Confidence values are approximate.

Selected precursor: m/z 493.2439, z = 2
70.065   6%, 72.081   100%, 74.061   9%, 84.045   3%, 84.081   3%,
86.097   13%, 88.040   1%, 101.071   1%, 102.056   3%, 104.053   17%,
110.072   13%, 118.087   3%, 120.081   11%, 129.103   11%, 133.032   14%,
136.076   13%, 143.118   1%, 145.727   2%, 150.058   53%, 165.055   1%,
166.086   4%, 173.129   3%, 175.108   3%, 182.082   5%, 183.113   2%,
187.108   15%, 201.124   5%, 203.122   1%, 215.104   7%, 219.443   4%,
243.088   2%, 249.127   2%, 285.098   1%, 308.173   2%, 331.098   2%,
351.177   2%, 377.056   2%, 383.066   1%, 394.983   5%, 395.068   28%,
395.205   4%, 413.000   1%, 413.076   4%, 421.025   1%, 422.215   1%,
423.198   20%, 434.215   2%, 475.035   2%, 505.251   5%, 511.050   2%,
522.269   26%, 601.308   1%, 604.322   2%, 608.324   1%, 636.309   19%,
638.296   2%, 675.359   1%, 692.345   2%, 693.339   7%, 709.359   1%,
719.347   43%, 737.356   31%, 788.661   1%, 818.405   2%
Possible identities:
* DVAHVNTVM (confidence 99%)
Elemental formula: C41H68N12O14S; Precursor error: +3.4 ppm; Explained intensity: 68%; Bonds covered: 6 of 8; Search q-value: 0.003; From protein: Homeodomain-interacting protein kinase 3 (HIPK3, Q9H422); Location: 473-481; Precursor neutral mass: 984.473 Da; Order not shown by the fragments: D1-V2, A3-H4
Peaks accounted for:
| m/z | ion |
|---|---|
| 72.081 | imm(V) |
| 74.061 | imm(T) |
| 88.040 | a1 |
| 104.053 | imm(M) |
| 110.072 | imm(H) |
| 150.058 | y1 |
| 173.129 | internal-TV-28 |
| 183.113 | internal-TV-18 |
| 187.108 | a2 |
| 201.124 | internal-TV |
| 215.104 | b2 |
| 249.127 | y2 |
| 308.173 | internal-VAH |
| 351.177 | internal-HVN |
| 395.205 | a4 |
| 422.215 | internal-AHVN |
| 423.198 | b4 |
| 522.269 | b5 |
| 636.309 | b6 |
| 709.359 | a7 |
| 719.347 | b7-18 |
| 737.356 | b7 |
| 818.405 | b8-18 |

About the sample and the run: The origin of the sample is Homo sapiens. Sample conditions: extract: MHC class I immunoprecipitated peptides. Undigested sample; no protease applied. The spectra were recorded on orbitrap.